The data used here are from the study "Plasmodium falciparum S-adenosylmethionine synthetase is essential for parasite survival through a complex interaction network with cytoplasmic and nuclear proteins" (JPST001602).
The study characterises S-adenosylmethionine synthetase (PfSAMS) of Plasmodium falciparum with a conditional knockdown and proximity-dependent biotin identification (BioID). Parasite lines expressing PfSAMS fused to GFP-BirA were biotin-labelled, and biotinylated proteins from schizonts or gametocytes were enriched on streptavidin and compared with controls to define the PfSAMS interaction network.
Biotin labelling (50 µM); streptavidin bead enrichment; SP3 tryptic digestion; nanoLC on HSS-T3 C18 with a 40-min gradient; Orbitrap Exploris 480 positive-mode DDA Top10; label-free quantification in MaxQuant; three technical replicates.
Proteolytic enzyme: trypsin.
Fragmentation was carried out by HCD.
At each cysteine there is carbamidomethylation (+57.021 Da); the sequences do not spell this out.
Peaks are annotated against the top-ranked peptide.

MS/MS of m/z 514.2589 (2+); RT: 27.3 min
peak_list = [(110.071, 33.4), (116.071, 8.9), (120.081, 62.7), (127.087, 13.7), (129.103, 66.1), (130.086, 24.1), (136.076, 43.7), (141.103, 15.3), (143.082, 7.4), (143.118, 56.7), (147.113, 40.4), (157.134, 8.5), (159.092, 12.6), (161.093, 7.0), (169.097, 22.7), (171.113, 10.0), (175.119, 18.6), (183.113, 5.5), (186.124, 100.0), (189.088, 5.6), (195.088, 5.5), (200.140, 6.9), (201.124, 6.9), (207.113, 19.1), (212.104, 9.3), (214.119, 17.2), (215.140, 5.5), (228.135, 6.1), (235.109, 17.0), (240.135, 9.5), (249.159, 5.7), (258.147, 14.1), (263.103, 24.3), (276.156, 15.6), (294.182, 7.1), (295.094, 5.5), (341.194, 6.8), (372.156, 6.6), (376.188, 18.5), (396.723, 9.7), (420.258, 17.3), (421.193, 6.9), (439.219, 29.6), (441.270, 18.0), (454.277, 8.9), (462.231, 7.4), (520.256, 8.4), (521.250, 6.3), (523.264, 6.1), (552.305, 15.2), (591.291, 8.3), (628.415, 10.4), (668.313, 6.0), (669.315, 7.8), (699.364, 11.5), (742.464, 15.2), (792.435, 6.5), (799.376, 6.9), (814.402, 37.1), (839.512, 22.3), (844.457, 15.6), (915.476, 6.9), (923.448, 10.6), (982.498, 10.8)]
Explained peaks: {"y1 +K": 147.11, "y2 +E": 276.16, "y3 +Y": 439.22, "y4 +L": 552.31, "y5 +F": 699.36, "y6 +D": 814.40, "b2 +NV": 214.12, "y1-H2O": 129.10, "y1-NH3": 130.09, "y2-H2O": 258.15, "a2": 186.12, "internal-DFL": 376.19, "immonium F": 120.08, "immonium Y": 136.08}
Match: NVDFLYEK [0.99]
Mods: none
Molecular formula: C48H70N10O15
Calculated monoisotopic mass: 1026.5022 Da
Intensity explained: 46%
Order taken from the database: N1-V2